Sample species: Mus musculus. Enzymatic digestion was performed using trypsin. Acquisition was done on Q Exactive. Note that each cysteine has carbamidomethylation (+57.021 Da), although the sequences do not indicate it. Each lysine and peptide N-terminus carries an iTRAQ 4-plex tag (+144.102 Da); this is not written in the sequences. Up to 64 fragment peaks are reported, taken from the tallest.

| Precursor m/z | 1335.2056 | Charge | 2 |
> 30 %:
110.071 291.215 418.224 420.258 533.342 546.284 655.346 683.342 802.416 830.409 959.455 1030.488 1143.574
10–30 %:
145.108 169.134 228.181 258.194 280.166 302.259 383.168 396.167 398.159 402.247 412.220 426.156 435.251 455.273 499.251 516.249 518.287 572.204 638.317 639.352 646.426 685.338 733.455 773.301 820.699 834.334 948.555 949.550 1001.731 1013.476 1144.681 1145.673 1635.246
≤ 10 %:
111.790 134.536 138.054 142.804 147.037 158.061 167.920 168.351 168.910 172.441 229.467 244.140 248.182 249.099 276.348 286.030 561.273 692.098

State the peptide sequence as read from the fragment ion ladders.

In neutral form, the 2+ precursor at m/z 1335.2056 has a mass of 2668.397 Da.

In the y series, reading runs from the C-terminus and begins at water plus a proton (19.018):
y1 291.215: +272.197 = K(+144.10)
y2 420.258: +129.043 = E
y3 533.342: +113.084 = L/I
y4 646.426: +113.084 = L/I
y5 733.455: +87.029 = S
y7 948.555: +215.100 = a mass that would fit N + T, or Q + S
y9 1144.681: +196.126 = a mass that would fit P + V
Mass difference, last y ion to MH+: 1524.72 = unidentified residues

b ladder from the N-terminus, baseline proton = 1.007:
b1 258.194: +257.187 = L/I with the terminal +144.10
b2 418.224: +160.030 = C(+57.02)
b3 546.284: +128.060 = Q
b4 683.342: +137.058 = H
b5 830.409: +147.067 = F
b6 959.455: +129.046 = E
b7 1030.488: +71.033 = A
b8 1143.574: +113.086 = L/I

Given the precursor mass, the b ion at 1143.574 and the y ion at 1144.681 break bonds that are 382.16 apart: unidentified residues

These steps get as far as LCQHFEAL(382.16 Da)(196.126 Da)(215.100 Da)SLLEK, leaving the gaps open. L stands for leucine or isoleucine, which have the same mass.

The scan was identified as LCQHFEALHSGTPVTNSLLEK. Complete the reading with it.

HSGT accounts for the 382.16 gap (calc. 382.160).
PV accounts for the 196.126 gap (calc. 196.121).
TN accounts for the 215.100 gap (calc. 215.091).
Total: 2668.389 Da calculated, 2668.397 Da from the precursor.

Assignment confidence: 0.99
Fragment assignments: 110.071 is imm. H, 145.108 is tag ion, 258.194 is b1, 291.215 is y1, 383.168 is int. HSGT, 402.247 is y2-H2O, 412.220 is int. PVTN, 418.224 is b2, 420.258 is y2, 426.156 is int. CQH, 499.251 is int. PVTNS, 518.287 is a3, 533.342 is y3, 546.284 is b3, 646.426 is y4, 655.346 is a4, 683.342 is b4, 733.455 is y5, 802.416 is a5, 830.409 is b5, 948.555 is y7, 959.455 is b6, 1030.488 is b7, 1143.574 is b8, 1144.681 is y9